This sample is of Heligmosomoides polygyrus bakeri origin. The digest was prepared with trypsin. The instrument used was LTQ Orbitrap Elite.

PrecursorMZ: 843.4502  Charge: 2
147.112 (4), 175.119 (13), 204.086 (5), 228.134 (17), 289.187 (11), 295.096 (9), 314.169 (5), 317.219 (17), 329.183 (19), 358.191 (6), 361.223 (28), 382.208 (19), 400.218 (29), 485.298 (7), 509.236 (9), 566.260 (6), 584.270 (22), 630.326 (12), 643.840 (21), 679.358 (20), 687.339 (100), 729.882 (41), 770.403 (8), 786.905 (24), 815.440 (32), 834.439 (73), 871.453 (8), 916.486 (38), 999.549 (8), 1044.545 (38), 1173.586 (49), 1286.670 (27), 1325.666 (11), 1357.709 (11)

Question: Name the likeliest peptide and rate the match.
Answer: {"LNTALEQTKPNDSVR": "probable, 90%"}

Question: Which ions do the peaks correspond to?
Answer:
- y6, 687.339
- prec-H2O^2, 834.439
- y10, 1173.586
- y13^2, 729.882
- y9, 1044.545
- y8, 916.486
- y7, 815.440
- b4, 400.218
- y3, 361.223
- y11, 1286.670
- y14^2, 786.905
- y11^2, 643.840
- y12^2, 679.358
- b3, 329.183
- b4-H2O, 382.208
- b2, 228.134
- y1, 175.119
- b12, 1325.666
- y12, 1357.709
- b8, 871.453
- b7, 770.403
- b9, 999.549
- int ALE, 314.169

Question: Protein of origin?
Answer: TIP120 domain-containing protein (HPBE_LOCUS17621, A0A3P8AFG4), residues 139 to 153.